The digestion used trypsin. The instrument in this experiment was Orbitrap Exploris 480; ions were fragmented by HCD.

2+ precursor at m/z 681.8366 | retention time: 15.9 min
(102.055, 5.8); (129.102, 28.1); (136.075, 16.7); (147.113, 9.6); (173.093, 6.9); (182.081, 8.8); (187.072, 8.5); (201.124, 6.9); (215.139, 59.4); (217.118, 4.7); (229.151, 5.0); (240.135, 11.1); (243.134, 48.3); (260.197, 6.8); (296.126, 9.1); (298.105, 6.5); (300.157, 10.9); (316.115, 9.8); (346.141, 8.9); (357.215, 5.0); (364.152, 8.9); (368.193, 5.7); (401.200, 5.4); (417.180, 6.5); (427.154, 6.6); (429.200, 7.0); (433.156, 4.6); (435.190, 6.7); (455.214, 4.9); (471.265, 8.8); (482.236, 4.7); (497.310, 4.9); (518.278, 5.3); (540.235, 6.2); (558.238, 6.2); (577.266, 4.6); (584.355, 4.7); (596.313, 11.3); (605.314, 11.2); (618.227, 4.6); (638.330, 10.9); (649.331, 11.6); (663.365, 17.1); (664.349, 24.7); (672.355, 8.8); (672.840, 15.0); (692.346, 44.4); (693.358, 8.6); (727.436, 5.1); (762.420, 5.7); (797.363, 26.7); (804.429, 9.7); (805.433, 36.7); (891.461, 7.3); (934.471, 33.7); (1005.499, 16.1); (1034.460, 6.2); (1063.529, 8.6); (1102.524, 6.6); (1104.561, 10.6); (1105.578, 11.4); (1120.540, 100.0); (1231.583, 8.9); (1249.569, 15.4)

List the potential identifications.
- LEGEELSSEEIK (secure, 99%)

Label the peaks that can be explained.
y10 1120.540, a2 215.139, b2 243.134, y6 692.346, y7 805.433, y8 934.471, y1-18 129.102, y11 1249.569, prec-18(2+) 672.840, y5 605.314, b3 300.157, int. EGE 316.115, y1 147.113, y11-18 1231.583, y9 1063.529, int. EG 187.072, b4 429.200, int. LS 201.124, y2 260.197, y10-18 1102.524, int. EGE-18 298.105, b5 558.238, b5-18 540.235, Imm-E 102.055, y4 518.278, int. SSEE 433.156

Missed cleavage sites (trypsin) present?
Zero.

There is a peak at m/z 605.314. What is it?
m/z 605.314 = y5; the last 5 residues (SEEIK), charge 1+.

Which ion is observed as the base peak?
Ion y10 is the peak at m/z 1120.540: the last 10 residues (GEELSSEEIK), charge 1+.

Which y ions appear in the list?
y1, y2, y4, y5, y6, y7, y8, y9, y10 and y11.